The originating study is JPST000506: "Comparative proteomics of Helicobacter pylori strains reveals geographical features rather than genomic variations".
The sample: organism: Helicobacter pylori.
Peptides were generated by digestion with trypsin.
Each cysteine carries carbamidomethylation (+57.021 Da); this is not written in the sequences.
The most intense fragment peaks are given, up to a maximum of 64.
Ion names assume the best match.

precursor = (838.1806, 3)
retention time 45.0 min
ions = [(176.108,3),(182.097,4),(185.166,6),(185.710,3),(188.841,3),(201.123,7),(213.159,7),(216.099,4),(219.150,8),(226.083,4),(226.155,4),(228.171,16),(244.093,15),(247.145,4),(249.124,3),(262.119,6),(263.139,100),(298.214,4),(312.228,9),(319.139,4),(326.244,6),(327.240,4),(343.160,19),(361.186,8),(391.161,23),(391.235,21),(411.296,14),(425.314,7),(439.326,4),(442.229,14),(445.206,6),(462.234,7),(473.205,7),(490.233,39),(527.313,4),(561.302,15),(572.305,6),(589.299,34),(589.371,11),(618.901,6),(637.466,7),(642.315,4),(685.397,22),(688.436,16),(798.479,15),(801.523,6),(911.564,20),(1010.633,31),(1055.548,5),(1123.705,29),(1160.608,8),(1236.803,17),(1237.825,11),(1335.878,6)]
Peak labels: int IV-CO (185.166); int IV (213.159); int NE-CO (216.099); a2 (219.150); int NE-H2O (226.083); int KP (226.155); int VK (228.171); int NE (244.093); b2 (247.145); int FN (262.119); y2 (263.139); int VVV (298.214); int LVV (312.228); int LIV (326.244); int VVK (327.240); int NEV (343.160); b3 (361.186); int FNE (391.161); y3 (391.235); int LVVV (411.296); int VILV (425.314); int ILIV (439.326); a4 (462.234); b4-NH3 (473.205); b4 (490.233); a5 (561.302); b5 (589.299); y5 (589.371); int PTILM(+15.99)I (685.397); y6 (688.436); y7 (801.523); b10 (1160.608)
Peptide: VFNEVPTILM(+15.99)ILIVILVVVKPF, probability 90%
Modifications: oxidation on M10 | Precursor mass error: +1.8 ppm | Share of listed intensity explained: 69% | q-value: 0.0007 | Source protein: Protoporphyrinogen IX oxidase (A0A6F8ES92) | Position in protein: 127-148 | Observed mass: 2511.520 Da